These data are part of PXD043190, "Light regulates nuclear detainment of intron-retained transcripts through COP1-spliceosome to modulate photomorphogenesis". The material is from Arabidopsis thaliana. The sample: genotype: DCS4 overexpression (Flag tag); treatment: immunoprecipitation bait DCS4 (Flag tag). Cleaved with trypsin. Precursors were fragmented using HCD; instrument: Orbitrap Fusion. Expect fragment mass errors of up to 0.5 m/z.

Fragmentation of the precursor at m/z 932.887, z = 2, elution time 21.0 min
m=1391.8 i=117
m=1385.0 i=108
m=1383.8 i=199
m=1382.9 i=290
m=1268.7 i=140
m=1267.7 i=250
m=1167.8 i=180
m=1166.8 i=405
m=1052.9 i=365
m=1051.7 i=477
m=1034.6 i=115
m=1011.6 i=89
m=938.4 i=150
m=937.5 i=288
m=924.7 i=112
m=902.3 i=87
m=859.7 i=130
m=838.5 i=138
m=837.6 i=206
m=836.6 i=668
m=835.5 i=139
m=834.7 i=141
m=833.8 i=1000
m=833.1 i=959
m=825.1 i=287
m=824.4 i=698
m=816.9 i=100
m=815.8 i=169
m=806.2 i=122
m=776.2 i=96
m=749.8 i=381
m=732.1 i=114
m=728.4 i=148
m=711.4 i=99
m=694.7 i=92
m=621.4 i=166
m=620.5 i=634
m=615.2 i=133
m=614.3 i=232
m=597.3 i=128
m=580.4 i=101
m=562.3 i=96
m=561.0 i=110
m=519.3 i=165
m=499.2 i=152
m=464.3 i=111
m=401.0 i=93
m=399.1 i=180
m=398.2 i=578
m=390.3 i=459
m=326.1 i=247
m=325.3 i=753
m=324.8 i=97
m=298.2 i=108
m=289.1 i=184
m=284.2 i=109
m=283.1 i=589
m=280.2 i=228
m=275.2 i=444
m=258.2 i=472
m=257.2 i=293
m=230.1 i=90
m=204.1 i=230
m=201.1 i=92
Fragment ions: y2 (275.2); y3 (390.3); y4 (519.3); y5 (620.5); y6 (749.8); y7 (836.6); y8 (937.5); y9 (1051.7); y10 (1166.8); y11 (1267.7); y12 (1382.9); y15^2+ (833.1); b2 (201.1); b3 (298.2); y9-NH3 (1034.6); b3-H2O (280.2); b6-H2O (580.4); b10-H2O (1011.6); y5 isotope (621.4); y7 isotope (837.6); y8 isotope (938.4); y9 isotope (1052.9); y10 isotope (1167.8); y11 isotope (1268.7); y12 isotope (1383.8)
Possible sequences:
  EAPANDTDNTSETEDQK: 0.99
Formula: C72H113N21O37; Share of listed intensity explained: 46%; Bonds covered: 13 of 16; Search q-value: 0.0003; Observed mass: 1863.759 Da; Residues the ladder does not order: E1-A2, A4-N5, Q16-K17